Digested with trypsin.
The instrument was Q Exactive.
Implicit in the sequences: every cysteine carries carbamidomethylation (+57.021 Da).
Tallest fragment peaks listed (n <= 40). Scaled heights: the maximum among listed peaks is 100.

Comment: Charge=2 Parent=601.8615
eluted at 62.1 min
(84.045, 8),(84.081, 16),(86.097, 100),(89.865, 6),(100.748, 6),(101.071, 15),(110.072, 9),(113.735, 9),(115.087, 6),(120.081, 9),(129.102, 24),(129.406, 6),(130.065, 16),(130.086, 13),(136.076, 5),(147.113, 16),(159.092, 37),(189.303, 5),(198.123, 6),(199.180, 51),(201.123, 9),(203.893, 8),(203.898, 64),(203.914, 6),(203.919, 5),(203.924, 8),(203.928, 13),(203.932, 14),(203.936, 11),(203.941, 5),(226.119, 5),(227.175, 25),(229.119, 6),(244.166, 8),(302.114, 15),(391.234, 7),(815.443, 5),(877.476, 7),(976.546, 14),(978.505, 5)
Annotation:
147.113,y(1)
244.166,y(2)
391.234,y(3)
877.476,y(8)
976.546,y(9)
227.175,b(2)
129.102,y(1)-H2O
130.086,y(1)-NH3
199.180,a(2)
201.123,int(VT)
84.045,imm(Q-NH3)
84.081,imm(K-NH3)
86.097,imm(L/I)
101.071,imm(Q)
120.081,imm(F)
Putative peptide: IIVTQGTVFPK, probability 0.99
Precursor error: +1.2 ppm | Intensity explained: 53% | Bond coverage: 5 of 10 | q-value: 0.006